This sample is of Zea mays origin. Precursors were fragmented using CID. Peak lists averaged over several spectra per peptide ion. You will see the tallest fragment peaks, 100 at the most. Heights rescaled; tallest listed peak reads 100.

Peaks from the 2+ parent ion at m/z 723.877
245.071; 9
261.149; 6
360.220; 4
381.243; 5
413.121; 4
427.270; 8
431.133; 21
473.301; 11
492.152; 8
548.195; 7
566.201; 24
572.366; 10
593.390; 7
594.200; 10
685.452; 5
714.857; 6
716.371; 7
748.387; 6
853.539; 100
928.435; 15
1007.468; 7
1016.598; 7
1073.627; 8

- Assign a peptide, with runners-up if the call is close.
  DEEGYPAIVLVNK
Confidence: firm
Competing matches: none

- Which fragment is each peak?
  261.149 (y2); 360.220 (y3); 473.301 (y4); 572.366 (y5); 685.452 (y6); 853.539 (y8); 427.270 (y8++); 1016.598 (y9); 1073.627 (y10); 245.071 (b2); 431.133 (b4); 594.200 (b5); 413.121 (b4-H2O); 566.201 (a5); 714.857 (precursor-H2O++); 381.243 (PAIV internal); 593.390 (PAIVLV internal)

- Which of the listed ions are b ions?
  b2, b4 and b5.

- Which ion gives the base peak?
  It is y8 at m/z 853.539: the last 8 residues (PAIVLVNK), charge 1+.

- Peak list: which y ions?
  y2, y3, y4, y5, y6, y8, y9 and y10.